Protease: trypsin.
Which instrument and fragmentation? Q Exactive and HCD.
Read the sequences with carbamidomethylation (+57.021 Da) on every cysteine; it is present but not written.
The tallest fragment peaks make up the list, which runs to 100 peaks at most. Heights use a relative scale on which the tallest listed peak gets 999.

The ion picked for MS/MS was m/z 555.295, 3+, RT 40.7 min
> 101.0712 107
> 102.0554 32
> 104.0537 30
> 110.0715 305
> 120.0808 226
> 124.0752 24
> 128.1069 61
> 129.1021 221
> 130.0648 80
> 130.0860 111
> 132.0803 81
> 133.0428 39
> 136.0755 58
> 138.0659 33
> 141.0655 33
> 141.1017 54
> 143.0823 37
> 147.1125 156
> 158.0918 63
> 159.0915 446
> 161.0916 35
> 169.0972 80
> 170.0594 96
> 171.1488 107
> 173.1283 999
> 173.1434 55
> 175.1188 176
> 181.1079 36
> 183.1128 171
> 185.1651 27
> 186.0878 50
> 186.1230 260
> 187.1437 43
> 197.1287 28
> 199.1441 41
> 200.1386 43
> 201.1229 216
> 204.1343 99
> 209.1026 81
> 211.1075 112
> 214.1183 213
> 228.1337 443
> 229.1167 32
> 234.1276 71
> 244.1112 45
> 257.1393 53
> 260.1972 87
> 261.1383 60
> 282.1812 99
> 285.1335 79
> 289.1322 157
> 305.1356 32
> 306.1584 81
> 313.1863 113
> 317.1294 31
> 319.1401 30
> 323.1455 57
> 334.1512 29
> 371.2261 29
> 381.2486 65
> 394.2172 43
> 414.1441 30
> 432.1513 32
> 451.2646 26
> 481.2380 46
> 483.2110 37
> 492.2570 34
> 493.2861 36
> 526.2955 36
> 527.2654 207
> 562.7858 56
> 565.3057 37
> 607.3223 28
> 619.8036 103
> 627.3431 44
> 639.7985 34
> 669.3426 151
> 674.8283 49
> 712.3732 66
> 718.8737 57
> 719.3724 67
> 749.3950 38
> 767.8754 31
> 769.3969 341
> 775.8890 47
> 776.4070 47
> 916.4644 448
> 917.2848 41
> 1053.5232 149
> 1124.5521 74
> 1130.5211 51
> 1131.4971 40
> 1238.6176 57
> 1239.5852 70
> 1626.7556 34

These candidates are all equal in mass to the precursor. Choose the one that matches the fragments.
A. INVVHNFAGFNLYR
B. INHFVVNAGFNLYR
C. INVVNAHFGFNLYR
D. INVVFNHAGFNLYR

C; INVVNAHFGFNLYR.

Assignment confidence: 0.99
Assignments: [(110.0715, "imm H"), (120.0808, "imm F"), (136.0755, "imm Y"), (158.0918, "y1-NH3"), (175.1188, "y1"), (200.1386, "a2"), (211.1075, "b2-NH3"), (228.1337, "b2"), (313.1863, "int. NVV"), (319.1401, "int. GFN"), (323.1455, "int. NAH"), (451.2646, "y3"), (527.2654, "y8^2+"), (562.7858, "y9^2+"), (565.3057, "y4"), (619.8036, "y10^2+"), (669.3426, "y11^2+"), (712.3732, "y5"), (718.8737, "y12^2+"), (719.3724, "y12^2+ iso1"), (769.3969, "y6"), (775.8890, "y13^2+"), (916.4644, "y7"), (1053.5232, "y8"), (1124.5521, "y9"), (1238.6176, "y10")]